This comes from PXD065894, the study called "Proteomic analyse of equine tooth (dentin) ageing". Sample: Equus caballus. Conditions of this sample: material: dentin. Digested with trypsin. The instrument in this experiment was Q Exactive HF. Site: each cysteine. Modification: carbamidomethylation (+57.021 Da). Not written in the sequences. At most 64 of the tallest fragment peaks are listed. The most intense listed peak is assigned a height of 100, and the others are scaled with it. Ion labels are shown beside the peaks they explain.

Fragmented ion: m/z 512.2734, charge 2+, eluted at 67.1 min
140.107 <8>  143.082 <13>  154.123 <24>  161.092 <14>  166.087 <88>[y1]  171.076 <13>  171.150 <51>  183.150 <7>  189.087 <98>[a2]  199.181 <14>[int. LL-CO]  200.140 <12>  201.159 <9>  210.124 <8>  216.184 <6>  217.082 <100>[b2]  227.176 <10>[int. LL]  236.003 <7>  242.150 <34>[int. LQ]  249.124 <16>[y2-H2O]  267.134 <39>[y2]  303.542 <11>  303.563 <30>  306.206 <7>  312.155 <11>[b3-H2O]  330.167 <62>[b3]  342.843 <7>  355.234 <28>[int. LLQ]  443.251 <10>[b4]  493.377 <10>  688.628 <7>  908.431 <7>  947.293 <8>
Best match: SELLQVSTF
Conf.: firm
Other candidates: none close
Modifications: none
Theoretical neutral mass: 1022.5284 Da
Error: +3.7 ppm
Share of listed intensity explained: 66%
Source protein: Histidine-rich glycoprotein (hrg, A0A915VF08)
Position in protein: 494-502
Taxon: Equus caballus
Cleavage: one end was not made by the enzyme
Order not shown by the fragments: S1-E2, Q5-S7